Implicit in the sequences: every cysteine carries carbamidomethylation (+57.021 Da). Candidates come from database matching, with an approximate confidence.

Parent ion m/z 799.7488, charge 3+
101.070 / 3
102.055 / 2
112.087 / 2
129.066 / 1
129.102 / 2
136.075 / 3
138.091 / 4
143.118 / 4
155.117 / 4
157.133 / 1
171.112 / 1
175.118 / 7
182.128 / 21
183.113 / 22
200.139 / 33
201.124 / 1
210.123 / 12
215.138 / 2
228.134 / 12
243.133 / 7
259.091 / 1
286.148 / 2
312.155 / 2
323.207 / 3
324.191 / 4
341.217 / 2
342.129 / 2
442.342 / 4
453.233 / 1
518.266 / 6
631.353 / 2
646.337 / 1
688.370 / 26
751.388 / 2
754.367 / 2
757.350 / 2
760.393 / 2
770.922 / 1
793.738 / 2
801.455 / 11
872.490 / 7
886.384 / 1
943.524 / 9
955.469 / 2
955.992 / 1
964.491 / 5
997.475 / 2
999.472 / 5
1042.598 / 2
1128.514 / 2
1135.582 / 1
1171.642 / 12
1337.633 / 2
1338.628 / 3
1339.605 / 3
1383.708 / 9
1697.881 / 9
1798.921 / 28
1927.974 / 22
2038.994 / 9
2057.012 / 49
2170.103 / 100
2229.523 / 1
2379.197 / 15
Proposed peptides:
1. QVLEETGTRPDEVAAIGITNQR, 99%
Modifications: none; Formula: C100H169N31O37; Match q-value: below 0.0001; Precursor neutral mass: 2396.225 Da; Residues whose order the peaks leave open: Q1-V2, G7-R9, P10-D11, T19-Q21
Fragment matches: 101.070 is a1; 102.055 is immonium E; 112.087 is immonium R-NH3; 143.118 is int. VA-CO; 171.112 is int. VA; 175.118 is y1; 200.139 is a2; 210.123 is b2-H2O; 215.138 is int. IT; 228.134 is b2; 243.133 is int. LE; 259.091 is int. EE; 286.148 is y2-NH3; 323.207 is b3-H2O; 324.191 is b3-NH3; 341.217 is b3; 342.129 is int. PDE; 453.233 is b4-NH3; 518.266 is y4; 631.353 is y5; 688.370 is y6; 754.367 is b14-H2O²⁺; 793.738 is precursor-H2O³⁺; 801.455 is y7; 872.490 is y8; 943.524 is y9; 964.491 is y18²⁺; 1042.598 is y10; 1171.642 is y11; 1337.633 is b12-H2O; 1338.628 is b12-H2O 13C; 1383.708 is y13; 1697.881 is y16; 1798.921 is y17; 1927.974 is y18; 2038.994 is y19-H2O; 2057.012 is y19; 2170.103 is y20

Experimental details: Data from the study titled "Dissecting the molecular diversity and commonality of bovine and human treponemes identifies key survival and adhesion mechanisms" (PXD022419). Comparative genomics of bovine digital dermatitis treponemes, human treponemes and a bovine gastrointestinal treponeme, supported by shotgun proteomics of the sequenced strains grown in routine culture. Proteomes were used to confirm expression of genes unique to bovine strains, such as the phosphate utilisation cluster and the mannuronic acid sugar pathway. Sample details: material: cell pellet. Digestion enzyme: trypsin. Recorded on Q Exactive.